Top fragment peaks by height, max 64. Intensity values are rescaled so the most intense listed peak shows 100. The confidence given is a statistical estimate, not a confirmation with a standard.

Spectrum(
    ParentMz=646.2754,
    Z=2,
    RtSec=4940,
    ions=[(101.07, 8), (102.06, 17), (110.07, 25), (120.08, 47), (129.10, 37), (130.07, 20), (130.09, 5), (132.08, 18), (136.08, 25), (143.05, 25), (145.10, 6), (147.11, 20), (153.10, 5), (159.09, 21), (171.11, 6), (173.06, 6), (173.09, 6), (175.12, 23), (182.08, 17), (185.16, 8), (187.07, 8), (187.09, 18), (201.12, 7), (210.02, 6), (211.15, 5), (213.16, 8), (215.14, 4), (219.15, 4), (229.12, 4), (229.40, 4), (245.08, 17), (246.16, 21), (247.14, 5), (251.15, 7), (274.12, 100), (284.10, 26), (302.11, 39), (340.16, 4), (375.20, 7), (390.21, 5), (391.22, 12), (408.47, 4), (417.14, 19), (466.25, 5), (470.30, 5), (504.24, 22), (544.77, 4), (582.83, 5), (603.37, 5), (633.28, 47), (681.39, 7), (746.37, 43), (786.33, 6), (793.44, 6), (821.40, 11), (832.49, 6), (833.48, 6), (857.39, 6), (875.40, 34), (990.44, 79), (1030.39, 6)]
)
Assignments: 175.12 [y1] | 246.16 [y2] | 375.20 [y3] | 504.24 [y4] | 633.28 [y5] | 746.37 [y6] | 875.40 [y7] | 990.44 [y8] | 302.11 [b2] | 417.14 [b3] | 284.10 [b2-H2O] | 274.12 [a2] | 245.08 [internal DE] | 102.06 [Imm-E] | 159.09 [Imm-W]
Peptide: DWDELEEEAR [near certain]
Theoretical neutral mass: 1290.5364 Da | Error: -0.1 ppm | Intensity explained: 52% | Cleavages seen: 8 of 9 | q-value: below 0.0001 | Protein: FACT complex subunit SPT16 (SUPT16H, Q9Y5B9) | Protein positions: 989-998 | Measured neutral mass: 1290.536 Da | Order taken from the database: D1-W2

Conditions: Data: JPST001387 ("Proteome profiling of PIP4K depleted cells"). Biological source: Homo sapiens. The sample: strain: U2OS; material: cells. Proteolysis was carried out with trypsin. The instrument used was Q Exactive.